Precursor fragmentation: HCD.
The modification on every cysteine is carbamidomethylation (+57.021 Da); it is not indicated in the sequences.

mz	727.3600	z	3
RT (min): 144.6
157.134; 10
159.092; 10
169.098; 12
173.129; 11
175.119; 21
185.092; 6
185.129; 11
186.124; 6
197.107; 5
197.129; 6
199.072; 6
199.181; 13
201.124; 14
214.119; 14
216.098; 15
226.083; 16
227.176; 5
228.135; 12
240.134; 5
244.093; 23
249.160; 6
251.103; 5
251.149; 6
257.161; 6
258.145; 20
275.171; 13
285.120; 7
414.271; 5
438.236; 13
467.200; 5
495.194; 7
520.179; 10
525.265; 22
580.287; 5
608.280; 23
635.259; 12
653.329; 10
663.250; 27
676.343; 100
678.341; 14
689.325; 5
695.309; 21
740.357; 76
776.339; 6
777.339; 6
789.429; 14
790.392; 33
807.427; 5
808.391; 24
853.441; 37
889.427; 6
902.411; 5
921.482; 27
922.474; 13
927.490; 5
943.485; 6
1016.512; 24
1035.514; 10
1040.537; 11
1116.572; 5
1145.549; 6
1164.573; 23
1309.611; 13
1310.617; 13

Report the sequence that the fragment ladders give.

For precursor m/z 727.3600 and charge 3+: neutral mass 2179.058 Da.

y ladder as read from the C-terminus, with water plus a proton (19.018) as the base:
y2 275.171: +256.153 = possibly K + Q (order not shown)
y3 438.236: +163.065 = Y
y4 525.265: +87.029 = S
y5 653.329: +128.064 = Q
y6 740.357: +87.028 = S
y7 853.441: +113.084 = L/I
y8 1016.512: +163.071 = Y
y9 1145.549: +129.037 = E
Gap between the last y ion and the whole peptide (MH+): 1034.52 = residues left unassigned

Here is the b series, read from the N-terminus and starting from a proton (1.007):
b(n) 495.194: +494.187 = residues left unassigned
b(n) 608.280: +113.086 = L/I
b(n) 695.309: +87.029 = S
b(n) 808.391: +113.082 = L/I
b(n) 921.482: +113.091 = L/I
b(n) 1035.514: +114.032 = N
b(n) 1164.573: +129.059 = E

So far the sequence reads [gap 494.187]LSLLNEYLSQSY[gap 256.153], with masses in place of the unread parts. L = Leu or Ile.

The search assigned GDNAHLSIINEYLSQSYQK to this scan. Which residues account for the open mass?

494.187 Da is GDNAH, whose residues add up to 494.187.
256.153 Da is QK, whose residues add up to 256.154.
The whole peptide comes to 2179.055 Da, against 2179.058 measured.

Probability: 99%
Ion assignments:
275.17: y2
438.24: y3
525.27: y4
653.33: y5
740.36: y6
853.44: y7
1016.51: y8
1145.55: y9
495.19: b5
608.28: b6
695.31: b7
808.39: b8
921.48: b9
1035.51: b10
1164.57: b11
257.16: y2-H2O
258.15: y2-NH3
790.39: b8-H2O
1309.61: b12-H2O
1310.62: b12-NH3
467.20: a5
580.29: a6
173.13: internal LS-CO
199.18: internal II-CO
201.12: internal LS
216.10: internal SQ
226.08: internal NE-H2O
227.18: internal II
228.14: internal IN
244.09: internal NE
251.10: internal SY
251.15: internal HL